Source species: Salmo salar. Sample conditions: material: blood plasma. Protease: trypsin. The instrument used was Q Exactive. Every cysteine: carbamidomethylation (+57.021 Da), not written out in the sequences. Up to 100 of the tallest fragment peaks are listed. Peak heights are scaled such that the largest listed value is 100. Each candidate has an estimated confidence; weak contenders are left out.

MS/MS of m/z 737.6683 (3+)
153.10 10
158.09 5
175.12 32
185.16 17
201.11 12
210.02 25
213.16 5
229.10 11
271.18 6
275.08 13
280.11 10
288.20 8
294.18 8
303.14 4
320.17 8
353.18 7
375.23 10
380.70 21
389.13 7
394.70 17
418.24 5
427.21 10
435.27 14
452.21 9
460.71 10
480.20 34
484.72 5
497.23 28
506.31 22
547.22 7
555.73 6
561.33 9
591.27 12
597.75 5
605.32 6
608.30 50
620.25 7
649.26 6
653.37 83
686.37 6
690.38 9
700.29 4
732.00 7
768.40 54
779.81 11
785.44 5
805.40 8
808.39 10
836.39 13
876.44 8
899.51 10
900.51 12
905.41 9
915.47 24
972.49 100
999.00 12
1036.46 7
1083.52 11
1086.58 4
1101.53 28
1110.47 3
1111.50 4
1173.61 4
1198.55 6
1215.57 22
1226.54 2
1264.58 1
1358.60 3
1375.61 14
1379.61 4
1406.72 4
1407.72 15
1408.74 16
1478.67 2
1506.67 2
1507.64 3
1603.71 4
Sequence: RYCKPMCNEGFDFAFLR (prob. 99%)
Modified residues: only the fixed ones | Theoretical neutral mass: 2209.9860 Da | Mass error: -1.3 ppm | Matched intensity: 66% | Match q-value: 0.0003 | From protein: Uncharacterized protein si:ch1073-126c3.2 (si:ch1073-126c3.2, A0A1S3SDM0) | Position in protein: 118-134 | Species: Salmo salar | Neutral mass: 2209.983 Da
Fragment ions:
mz,ion
158.09,y1-NH3
175.12,y1
201.11,internal PM-CO
229.10,internal PM
271.18,y2-NH3
275.08,internal CN
288.20,y2
303.14,b2-NH3
320.17,b2
353.18,b5++
389.13,internal PMC
418.24,y3-NH3
435.27,y3
452.21,a3
480.20,b3
506.31,y4
547.22,b8-NH3++
555.73,b8++
591.27,b4-NH3
608.30,b4
620.25,b9++
653.37,y5
732.00,precursor-NH3+++
768.40,y6
779.81,b12++
808.39,a6
836.39,b6
915.47,y7
972.49,y8
1083.52,y9-H2O
1101.53,y9
1110.47,b8
1198.55,y10-NH3
1215.57,y10
1358.60,y11-NH3
1375.61,y11
1603.71,y13